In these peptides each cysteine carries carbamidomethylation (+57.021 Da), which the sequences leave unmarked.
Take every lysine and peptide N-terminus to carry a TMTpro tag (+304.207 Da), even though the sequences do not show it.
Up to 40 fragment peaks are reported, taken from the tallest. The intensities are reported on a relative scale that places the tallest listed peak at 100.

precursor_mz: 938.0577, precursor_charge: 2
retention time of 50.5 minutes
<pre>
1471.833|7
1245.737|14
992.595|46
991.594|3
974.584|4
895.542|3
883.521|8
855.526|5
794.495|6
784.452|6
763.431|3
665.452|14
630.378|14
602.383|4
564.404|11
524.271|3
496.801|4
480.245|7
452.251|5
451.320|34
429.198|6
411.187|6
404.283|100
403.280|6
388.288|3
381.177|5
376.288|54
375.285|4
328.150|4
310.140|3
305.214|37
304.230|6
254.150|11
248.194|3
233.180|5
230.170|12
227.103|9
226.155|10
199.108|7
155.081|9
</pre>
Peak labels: 451.320 = y1 +K | 564.404 = y2 +I | 665.452 = y3 +T | 794.495 = y4 +E | 895.542 = y5 +T | 992.595 = y6 +P | 496.801 = y6²⁺ | 1245.737 = y9 +PGV | 1471.833 = y11 +PE | 404.283 = b1 +V | 630.378 = b3 +PE | 784.452 = b5 +PG | 883.521 = b6 +V | 974.584 = y6-H2O | 376.288 = a1 | 602.383 = a3 | 855.526 = a6 | 155.081 = int PG | 199.108 = int PT | 227.103 = int PE | 254.150 = int PGV | 310.140 = int PTE-H2O | 328.150 = int PTE | 381.177 = int PEPG | 429.198 = int PTET | 452.251 = int PGVPT | 480.245 = int PEPGV | 305.214 = tag ion
First choice: VPEPGVPTETIK [very high, 99%]
Modifications: only the fixed ones; Calculated mass: 1874.1010 Da; Precursor error: -0.1 ppm; Intensity explained: 87%; Bonds covered: 9 of 11; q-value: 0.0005; Protein: Cyclin-dependent kinase 6 (CDK6, Q00534); Residues: 112-123; Measured neutral mass: 1874.101 Da; Residues the ladder does not order: P2-E3, P4-G5

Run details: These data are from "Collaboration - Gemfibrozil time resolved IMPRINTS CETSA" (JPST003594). The sample derives from Homo sapiens. Enzyme used for proteolysis: trypsin. Instrument and fragmentation method: Q Exactive, HCD.